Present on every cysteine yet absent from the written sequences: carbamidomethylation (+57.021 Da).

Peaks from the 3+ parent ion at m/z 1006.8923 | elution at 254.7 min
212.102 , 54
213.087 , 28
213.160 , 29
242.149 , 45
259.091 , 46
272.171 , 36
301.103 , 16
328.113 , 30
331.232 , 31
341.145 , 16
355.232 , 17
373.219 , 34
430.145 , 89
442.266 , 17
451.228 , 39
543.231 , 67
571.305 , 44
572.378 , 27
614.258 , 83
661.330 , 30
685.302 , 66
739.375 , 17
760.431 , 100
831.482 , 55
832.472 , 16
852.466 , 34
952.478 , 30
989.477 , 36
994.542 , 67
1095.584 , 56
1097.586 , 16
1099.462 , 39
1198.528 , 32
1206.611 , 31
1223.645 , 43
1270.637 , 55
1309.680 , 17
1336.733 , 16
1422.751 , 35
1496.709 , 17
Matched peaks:
y3 331.23
y5 572.38
y7 760.43
y8 831.48
y9 994.54
y10 1095.58
y11 1223.65
y12 1336.73
b2 213.16
b5 571.31
b12 1309.68
b13 1422.75
y4-NH3 442.27
y11-NH3 1206.61
internal LIQ 355.23
Ranked matches: {"IVEQTPKLPMDGLFLIQTYAGMLQLAK": 0.90}
Calculated mass: 3017.6334 Da
Mass error: +7.2 ppm
Matched intensity: 38%
Bonds covered: 12 of 26
Observed mass: 3017.655 Da

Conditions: This sample is of Homo sapiens origin. Recorded for this sample: material: colon mucosa biopsy (sigmoid); clinical group: ulcerative colitis (non-inflamed tissue); method: nanoLC C18, Q Exactive Plus, positive DDA, label-free. Proteolysis: trypsin. These are HCD spectra.